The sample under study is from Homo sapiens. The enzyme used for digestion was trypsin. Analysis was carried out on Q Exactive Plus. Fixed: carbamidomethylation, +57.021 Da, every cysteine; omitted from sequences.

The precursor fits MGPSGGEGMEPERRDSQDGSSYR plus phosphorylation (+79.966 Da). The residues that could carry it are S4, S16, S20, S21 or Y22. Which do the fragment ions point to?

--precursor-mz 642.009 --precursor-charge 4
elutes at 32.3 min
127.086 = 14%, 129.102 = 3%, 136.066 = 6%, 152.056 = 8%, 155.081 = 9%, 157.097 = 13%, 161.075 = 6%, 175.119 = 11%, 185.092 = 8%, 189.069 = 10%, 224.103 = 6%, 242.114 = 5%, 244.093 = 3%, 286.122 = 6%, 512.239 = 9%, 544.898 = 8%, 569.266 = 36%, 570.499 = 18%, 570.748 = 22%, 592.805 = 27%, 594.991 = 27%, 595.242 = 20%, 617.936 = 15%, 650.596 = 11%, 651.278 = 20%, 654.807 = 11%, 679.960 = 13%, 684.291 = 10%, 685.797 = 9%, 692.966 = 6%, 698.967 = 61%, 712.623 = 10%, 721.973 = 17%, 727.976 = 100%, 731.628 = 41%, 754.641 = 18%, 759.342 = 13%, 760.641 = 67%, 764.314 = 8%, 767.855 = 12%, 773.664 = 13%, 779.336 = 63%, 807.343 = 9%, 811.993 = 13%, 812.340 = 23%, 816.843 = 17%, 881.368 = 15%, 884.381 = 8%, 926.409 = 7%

y5 at 569.266, y6 at 684.291 and y7 at 812.340 will fit S16 but will not fit S20. Fits S16, not S21: y5 at 569.266, y6 at 684.291 and y7 at 812.340. Placement on S16 fits y5 at 569.266, y6 at 684.291 and y7 at 812.340; placement on Y22 does not. MGPSGGEGMEPERRDS(ph)QDGSSYR, with S16 as the site.

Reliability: 0.99
Ion assignments: {"175.12": "y1", "512.24": "y4", "569.27": "y5", "684.29": "y6", "812.34": "y7", "816.84": "y13++", "544.90": "y13+++", "881.37": "y14++", "650.60": "y16+++", "712.62": "y18+++", "731.63": "y19+++", "760.64": "y20+++", "594.99": "y21++++", "811.99": "y22+++", "189.07": "b2", "286.12": "b3", "654.81": "y11-H3PO4++", "767.86": "y13-H3PO4++", "926.41": "y16-H3PO4++", "161.08": "a2", "224.10": "internal GPS-H2O", "242.11": "internal GPS", "244.09": "internal GGE", "595.24": "y21++++ iso1"}